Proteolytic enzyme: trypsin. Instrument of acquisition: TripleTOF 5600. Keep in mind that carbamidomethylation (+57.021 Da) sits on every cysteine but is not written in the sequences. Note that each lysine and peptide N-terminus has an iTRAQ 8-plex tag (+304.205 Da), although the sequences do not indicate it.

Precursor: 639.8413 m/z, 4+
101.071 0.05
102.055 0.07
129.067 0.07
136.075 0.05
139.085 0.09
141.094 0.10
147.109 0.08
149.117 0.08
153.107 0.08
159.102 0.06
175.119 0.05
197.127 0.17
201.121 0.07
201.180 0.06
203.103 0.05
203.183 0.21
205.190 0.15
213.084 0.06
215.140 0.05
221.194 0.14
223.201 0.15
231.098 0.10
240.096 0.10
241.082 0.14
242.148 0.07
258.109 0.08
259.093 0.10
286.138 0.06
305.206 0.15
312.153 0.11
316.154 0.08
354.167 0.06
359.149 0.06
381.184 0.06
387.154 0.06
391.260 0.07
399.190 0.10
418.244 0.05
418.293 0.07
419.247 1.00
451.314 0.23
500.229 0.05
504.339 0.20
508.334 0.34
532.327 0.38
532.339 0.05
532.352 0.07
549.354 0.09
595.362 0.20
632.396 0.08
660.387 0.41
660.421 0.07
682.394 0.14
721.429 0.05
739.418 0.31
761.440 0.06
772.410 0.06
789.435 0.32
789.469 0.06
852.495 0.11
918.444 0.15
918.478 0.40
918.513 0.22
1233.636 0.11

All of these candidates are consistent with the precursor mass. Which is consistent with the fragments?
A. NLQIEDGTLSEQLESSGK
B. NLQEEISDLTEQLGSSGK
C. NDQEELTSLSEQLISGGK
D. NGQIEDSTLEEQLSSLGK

B. A count of matched b and y ions gives 7 for A, 12 for B, 3 for C and 3 for D.

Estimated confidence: 0.99
Labelled peaks: 419.25 -> b1; 660.39 -> b3; 918.48 -> b5; 508.33 -> y2; 789.44 -> b4; 739.42 -> y5; 451.31 -> y1; 504.34 -> a2; 595.36 -> y3; 682.39 -> y4; 852.50 -> y6; 1233.64 -> b8; 632.40 -> a3; 201.12 -> int(IS); 102.06 -> immonium E; 391.26 -> a1; 242.15 -> int(LQ); 761.44 -> a4; 772.41 -> b4-NH3; 500.23 -> int(LQEE); 721.43 -> y5-H2O; 418.24 -> y6-NH3 2+; 532.34 -> b2; 101.07 -> immonium Q